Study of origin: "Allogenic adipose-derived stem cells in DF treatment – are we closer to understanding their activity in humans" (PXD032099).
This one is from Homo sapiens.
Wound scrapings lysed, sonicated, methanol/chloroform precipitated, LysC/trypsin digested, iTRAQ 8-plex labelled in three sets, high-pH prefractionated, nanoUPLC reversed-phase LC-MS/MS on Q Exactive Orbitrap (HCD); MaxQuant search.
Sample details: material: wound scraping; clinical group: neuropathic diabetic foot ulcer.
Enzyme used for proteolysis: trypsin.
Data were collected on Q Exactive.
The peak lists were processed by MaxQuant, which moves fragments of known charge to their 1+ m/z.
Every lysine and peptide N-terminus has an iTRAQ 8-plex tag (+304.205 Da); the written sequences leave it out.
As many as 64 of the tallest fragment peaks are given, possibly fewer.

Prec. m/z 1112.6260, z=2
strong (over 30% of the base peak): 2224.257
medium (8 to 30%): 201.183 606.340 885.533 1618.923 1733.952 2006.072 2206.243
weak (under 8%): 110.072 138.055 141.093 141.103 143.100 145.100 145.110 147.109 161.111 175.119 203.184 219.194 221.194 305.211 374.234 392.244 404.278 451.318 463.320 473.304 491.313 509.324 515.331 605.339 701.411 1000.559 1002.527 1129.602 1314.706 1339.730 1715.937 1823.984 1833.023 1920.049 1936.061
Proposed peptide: SVN[+0.9840]GKEDAIWNLLR
Certainty: 0.99
Mods: deamidation on N3 | Elemental formula: C85[13C]14H162N26[15N]2O29 | Explained intensity: 72% | From protein: Lactotransferrin (LTF, P02788) | Position in protein: 278-291 | Taxon: Homo sapiens | Order taken from the database: G4-K5, A8-I9
Matched peaks: y1 175.12, whole tag 305.21, b1 392.24, a2 463.32, b2-H2O 473.30, b2 491.31, y4 515.33, b3 606.34, y5 701.41, y7 885.53, y8 1000.56, y9 1129.60, b7 1339.73, y11 1618.92, y12-H2O 1715.94, y12 1733.95, b11 1823.98, y13 1833.02, b12-NH3 1920.05, parent 2224.26